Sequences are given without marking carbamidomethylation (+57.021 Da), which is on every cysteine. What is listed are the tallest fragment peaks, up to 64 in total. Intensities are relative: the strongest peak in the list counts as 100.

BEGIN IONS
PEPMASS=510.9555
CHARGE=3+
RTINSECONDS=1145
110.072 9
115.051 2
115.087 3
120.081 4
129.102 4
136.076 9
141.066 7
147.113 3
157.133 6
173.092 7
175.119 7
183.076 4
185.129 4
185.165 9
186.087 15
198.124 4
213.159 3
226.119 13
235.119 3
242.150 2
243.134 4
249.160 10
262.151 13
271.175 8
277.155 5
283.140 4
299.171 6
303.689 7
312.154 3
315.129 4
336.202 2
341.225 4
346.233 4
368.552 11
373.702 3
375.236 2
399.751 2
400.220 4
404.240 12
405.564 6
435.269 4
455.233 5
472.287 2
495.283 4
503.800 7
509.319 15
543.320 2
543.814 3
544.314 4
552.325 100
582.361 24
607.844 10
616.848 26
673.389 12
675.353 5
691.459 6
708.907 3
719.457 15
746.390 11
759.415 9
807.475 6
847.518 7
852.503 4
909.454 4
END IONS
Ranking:
1) GGALEPHAGLRPLSR [secure]
Mods: none
Calculated monoisotopic mass: 1529.8427 Da
Precursor mass error: +1.3 ppm
Explained intensity: 51%
Bonds covered: 11 of 14
From protein: Protein FAM83H (FAM83H, Q6ZRV2)
Position in protein: 364-378
Taxon: Homo sapiens
Order not fixed by the main ion series: G9-R11
Ion assignments: H immonium = 110.072, b2 = 115.051, int. AL-CO = 157.133, y1 = 175.119, int. AL = 185.129, b3 = 186.087, int. PH = 235.119, int. GAL = 242.150, int. LE = 243.134, y2 = 262.151, a4 = 271.175, b4 = 299.171, y3 = 375.236, y7++ = 399.751, y8++ = 435.269, y4 = 472.287, y9-NH3++ = 495.283, y9++ = 503.800, y10-H2O++ = 543.320, y10-NH3++ = 543.814, y10-NH3++ isotope = 544.314, y10++ = 552.325, y11-H2O++ = 607.844, y11++ = 616.848, y12++ = 673.389, y13++ = 708.907, y8-NH3 = 852.503

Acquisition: Taxon: Homo sapiens. Sample conditions: run type: fraction series; strain: MHCC97H; material: cells; health: hepatocellular carcinoma; method: Q Exactive, data-dependent LC-MS/MS; fraction: fraction 8. Tandem mass spectra were obtained by HCD.